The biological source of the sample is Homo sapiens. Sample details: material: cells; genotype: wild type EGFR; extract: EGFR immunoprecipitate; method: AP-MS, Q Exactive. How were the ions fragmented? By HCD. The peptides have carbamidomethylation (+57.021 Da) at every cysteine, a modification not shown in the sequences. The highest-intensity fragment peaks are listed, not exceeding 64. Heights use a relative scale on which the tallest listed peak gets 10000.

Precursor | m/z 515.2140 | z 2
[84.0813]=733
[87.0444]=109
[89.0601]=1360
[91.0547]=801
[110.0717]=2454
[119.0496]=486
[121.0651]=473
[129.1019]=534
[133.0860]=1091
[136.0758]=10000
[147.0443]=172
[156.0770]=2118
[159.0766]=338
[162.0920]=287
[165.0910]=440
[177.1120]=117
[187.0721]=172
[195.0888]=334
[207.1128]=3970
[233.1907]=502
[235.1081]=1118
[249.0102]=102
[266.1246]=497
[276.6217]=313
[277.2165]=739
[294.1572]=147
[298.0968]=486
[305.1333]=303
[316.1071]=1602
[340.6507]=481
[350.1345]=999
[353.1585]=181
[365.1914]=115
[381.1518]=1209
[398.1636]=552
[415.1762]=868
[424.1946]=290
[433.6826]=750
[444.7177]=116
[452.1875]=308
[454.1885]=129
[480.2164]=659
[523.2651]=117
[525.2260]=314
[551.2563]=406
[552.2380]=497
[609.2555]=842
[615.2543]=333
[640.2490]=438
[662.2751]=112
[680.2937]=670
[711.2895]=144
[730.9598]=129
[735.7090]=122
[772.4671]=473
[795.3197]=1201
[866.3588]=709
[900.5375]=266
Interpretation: YADAGHVCH
Estimated confidence: high
Modified residues: only the fixed ones; Elemental formula: C43H60N14O14S; Monoisotopic mass: 1028.4134 Da; Mass error: +0.0 ppm; Intensity explained: 73%; Order taken from the database: none
Ions assigned:
m/z 110.0717: immonium H
m/z 136.0758: immonium Y
m/z 156.0770: y1
m/z 159.0766: AD-CO internal
m/z 187.0721: AD internal
m/z 195.0888: GH internal
m/z 207.1128: a2
m/z 235.1081: b2
m/z 266.1246: AGH internal
m/z 276.6217: y4²⁺
m/z 294.1572: GHV internal
m/z 298.0968: y2-H2O
m/z 305.1333: y5²⁺
m/z 316.1071: y2
m/z 340.6507: y6²⁺
m/z 350.1345: b3
m/z 365.1914: AGHV internal
m/z 381.1518: DAGH internal
m/z 398.1636: y7²⁺
m/z 415.1762: y3
m/z 433.6826: y8²⁺
m/z 454.1885: GHVC internal
m/z 552.2380: y4
m/z 609.2555: y5
m/z 615.2543: b6
m/z 680.2937: y6
m/z 795.3197: y7
m/z 866.3588: y8